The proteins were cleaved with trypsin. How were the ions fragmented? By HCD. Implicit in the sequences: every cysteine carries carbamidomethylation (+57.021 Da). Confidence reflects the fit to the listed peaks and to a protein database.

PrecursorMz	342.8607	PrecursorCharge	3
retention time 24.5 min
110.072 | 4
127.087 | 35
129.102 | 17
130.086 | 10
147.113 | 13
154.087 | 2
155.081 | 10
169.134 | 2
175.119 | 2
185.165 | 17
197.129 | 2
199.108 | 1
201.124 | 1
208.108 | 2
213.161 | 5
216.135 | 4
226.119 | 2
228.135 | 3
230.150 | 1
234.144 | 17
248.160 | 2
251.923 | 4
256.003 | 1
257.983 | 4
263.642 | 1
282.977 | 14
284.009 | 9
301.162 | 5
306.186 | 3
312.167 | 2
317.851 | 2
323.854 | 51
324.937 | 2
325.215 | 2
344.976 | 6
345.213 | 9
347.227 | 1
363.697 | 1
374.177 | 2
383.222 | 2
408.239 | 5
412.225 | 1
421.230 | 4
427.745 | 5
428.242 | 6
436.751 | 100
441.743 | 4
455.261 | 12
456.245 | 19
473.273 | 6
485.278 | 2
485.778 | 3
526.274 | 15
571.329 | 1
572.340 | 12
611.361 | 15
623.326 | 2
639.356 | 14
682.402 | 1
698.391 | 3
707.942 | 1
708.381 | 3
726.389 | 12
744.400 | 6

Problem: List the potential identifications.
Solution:
* GPGSRPQISK (0.99)

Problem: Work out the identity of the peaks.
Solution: a(2) (127.087), y(1)-H2O (129.102), y(1)-NH3 (130.086), y(1) (147.113), b(2) (155.081), internal IS (201.124), y(2)-H2O (216.135), internal PQ (226.119), y(2) (234.144), internal GSR (301.162), y(9)+++ (323.854), y(3) (347.227), y(7)++ (408.239), y(8)-H2O++ (427.745), y(8)++ (436.751), y(9)++ (485.278), y(5) (572.340), internal PGSRPQ (623.326)